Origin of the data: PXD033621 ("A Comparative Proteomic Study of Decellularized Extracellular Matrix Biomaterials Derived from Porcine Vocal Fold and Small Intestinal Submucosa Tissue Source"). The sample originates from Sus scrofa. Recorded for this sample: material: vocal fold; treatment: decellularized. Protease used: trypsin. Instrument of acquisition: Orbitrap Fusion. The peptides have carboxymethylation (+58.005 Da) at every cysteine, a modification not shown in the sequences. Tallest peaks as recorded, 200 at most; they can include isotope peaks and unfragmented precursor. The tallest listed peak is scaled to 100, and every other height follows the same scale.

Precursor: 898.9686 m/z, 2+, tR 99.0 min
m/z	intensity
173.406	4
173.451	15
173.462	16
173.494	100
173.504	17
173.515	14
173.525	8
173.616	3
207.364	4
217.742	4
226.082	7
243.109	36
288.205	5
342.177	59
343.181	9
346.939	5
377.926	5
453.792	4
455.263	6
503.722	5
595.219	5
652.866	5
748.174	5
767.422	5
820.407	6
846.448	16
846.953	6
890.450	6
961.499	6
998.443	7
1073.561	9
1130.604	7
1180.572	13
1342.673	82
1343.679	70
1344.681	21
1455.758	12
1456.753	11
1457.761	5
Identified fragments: 288.205 [y2], 1130.604 [y10], 1342.673 [y12], 1455.758 [y13], 243.109 [b2], 342.177 [b3], 455.263 [b4], 226.082 [b2-17], 961.499 [b9-18], 890.450 [p-17^2+], 343.181 [b3 13C], 1343.679 [y12 13C], 1344.681 [y12 13C2], 1456.753 [y13 13C], 1457.761 [y13 13C2]
Likeliest peptide: NQVIPDLQAAGWSELR, 90%
Modified residues: none | Formula: C79H125N23O25 | Calculated monoisotopic mass: 1795.9217 Da | Intensity explained: 55% | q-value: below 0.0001 | Observed mass: 1795.923 Da